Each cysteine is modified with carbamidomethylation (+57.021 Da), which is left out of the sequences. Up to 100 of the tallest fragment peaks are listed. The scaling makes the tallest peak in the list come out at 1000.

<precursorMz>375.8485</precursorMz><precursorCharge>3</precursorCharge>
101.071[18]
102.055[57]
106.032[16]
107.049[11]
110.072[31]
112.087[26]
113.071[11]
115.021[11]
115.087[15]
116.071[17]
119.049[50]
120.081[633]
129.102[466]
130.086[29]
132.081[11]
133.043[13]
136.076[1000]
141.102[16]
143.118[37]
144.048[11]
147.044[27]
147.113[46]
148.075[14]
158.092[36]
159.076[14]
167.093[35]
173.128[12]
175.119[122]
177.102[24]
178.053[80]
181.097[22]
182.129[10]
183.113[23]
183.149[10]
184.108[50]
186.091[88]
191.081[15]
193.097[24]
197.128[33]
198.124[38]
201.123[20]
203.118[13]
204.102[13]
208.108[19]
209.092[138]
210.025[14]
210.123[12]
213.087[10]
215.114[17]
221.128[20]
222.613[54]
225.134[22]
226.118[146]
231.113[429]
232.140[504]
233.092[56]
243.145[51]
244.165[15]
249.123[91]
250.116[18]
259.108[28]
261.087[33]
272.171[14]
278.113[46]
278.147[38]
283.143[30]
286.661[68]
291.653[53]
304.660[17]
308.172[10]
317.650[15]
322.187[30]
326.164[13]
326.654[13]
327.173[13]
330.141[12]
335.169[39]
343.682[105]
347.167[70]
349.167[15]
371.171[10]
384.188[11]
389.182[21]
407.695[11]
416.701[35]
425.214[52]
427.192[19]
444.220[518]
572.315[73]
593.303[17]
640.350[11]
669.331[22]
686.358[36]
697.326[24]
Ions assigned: 175.119: y1, 232.140: y2, 347.167: y3, 444.220: y4, 222.613: y4^2, 572.315: y5, 286.661: y5^2, 686.358: y6, 343.682: y6^2, 425.214: y7^2, 158.092: y1-17, 215.114: y2-17, 330.141: y3-17, 427.192: y4-17, 278.147: y5-17^2, 669.331: y6-17, 335.169: y6-17^2, 416.701: y7-17^2, 259.108: b2-18, 102.055: a1, 249.123: a2, 213.087: int. PD, 243.145: int. NK, 250.116: int. YN-28, 278.113: int. YN, 112.087: immonium R-17, 120.081: immonium F, 136.076: immonium Y
Suggested sequence: EFYNKPDGR (0.99)
Theoretical neutral mass: 1124.5251 Da
Share of listed intensity explained: 59%
Order not shown by the fragments: E1-F2

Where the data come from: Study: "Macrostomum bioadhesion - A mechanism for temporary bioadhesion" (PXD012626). This sample is of Macrostomum lignano origin. Experimental condition: strain: DV1; material: adhesive footprints. The proteins underwent trypsin digestion. These are HCD spectra acquired on Q Exactive.